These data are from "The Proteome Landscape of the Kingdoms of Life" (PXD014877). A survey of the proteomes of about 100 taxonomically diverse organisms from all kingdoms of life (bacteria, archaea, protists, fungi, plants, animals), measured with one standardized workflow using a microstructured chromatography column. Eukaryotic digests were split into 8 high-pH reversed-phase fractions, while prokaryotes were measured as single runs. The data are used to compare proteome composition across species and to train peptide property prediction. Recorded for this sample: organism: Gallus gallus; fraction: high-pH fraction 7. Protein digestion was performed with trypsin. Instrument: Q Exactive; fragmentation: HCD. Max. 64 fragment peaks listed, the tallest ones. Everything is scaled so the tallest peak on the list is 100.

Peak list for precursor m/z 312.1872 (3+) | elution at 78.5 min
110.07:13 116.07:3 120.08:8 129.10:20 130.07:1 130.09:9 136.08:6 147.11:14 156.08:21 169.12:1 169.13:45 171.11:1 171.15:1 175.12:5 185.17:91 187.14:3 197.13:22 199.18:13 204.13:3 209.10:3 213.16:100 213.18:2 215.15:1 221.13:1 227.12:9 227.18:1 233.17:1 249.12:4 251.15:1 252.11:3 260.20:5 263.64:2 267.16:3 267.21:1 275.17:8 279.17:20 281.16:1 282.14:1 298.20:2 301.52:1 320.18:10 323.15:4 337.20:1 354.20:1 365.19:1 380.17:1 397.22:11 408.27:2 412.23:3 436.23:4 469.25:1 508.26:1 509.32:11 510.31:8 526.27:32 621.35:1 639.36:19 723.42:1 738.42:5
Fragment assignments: 110.07 (imm H), 129.10 (y1-H2O), 130.09 (y1-NH3), 147.11 (y1), 169.13 (a2), 197.13 (b2), 204.13 (y2), 252.11 (int GGH), 263.64 (y6^2+), 275.17 (y3), 279.17 (y9^3+), 320.18 (y7^2+), 323.15 (int GGHA), 412.23 (y4), 469.25 (y5), 526.27 (y6), 639.36 (y7), 738.42 (y8)
Rank 1: VPVIGGHAGK - 99%
PTMs: none; Elemental formula: C42H71N13O11; Matched intensity: 41%; Bonds covered: 9 of 9; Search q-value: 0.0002; Measured neutral mass: 933.540 Da; Order taken from the database: none